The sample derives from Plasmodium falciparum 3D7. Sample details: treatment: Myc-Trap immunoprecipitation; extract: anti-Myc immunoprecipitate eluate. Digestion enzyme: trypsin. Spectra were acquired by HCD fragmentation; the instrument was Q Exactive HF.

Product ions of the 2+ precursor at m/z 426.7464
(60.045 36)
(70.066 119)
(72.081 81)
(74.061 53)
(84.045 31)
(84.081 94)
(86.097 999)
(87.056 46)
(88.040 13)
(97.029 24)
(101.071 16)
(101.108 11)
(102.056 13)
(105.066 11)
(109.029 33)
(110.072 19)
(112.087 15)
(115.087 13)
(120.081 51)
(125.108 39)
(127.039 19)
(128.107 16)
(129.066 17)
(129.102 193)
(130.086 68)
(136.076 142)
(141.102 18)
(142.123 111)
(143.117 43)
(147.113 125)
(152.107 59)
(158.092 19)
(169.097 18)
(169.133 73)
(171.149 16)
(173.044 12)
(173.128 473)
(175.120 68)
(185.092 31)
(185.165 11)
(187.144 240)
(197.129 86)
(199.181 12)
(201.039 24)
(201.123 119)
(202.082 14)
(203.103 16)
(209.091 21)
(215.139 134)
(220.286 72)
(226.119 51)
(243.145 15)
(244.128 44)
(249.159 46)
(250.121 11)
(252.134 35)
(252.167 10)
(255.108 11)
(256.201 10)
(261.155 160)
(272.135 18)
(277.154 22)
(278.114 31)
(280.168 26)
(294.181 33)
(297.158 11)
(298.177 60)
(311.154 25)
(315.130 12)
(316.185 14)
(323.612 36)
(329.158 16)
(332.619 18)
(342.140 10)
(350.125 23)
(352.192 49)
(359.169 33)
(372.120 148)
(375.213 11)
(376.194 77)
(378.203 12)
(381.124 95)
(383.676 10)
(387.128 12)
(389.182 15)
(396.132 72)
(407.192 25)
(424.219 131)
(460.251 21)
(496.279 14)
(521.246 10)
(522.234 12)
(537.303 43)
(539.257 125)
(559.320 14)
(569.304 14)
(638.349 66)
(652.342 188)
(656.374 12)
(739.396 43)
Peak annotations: 147.113 = y1; 261.155 = y2; 424.219 = y3; 537.303 = y4; 638.349 = y5; 739.396 = y6; 215.139 = b2; 316.185 = b3; 129.102 = y1-H2O; 130.086 = y1-NH3; 243.145 = y2-H2O; 244.128 = y2-NH3; 407.192 = y3-NH3; 197.129 = b2-H2O; 298.177 = b3-H2O; 187.144 = a2; 378.203 = internal TLY; 74.061 = immonium T; 84.081 = immonium K-NH3; 86.097 = immonium L/I; 87.056 = immonium N; 101.108 = immonium K; 136.076 = immonium Y
Possible peptides:
1. LTTLYNK	0.99
Elemental formula: C39H65N9O12; Error: +3.5 ppm; Explained intensity: 47%; Bond coverage: 6 of 6; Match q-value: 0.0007; Protein match: 26S proteasome regulatory subunit RPN11, putative (PF3D7_1368100, Q8ID28); Organism: Plasmodium falciparum; Neutral mass: 851.478 Da; Order not shown by the fragments: none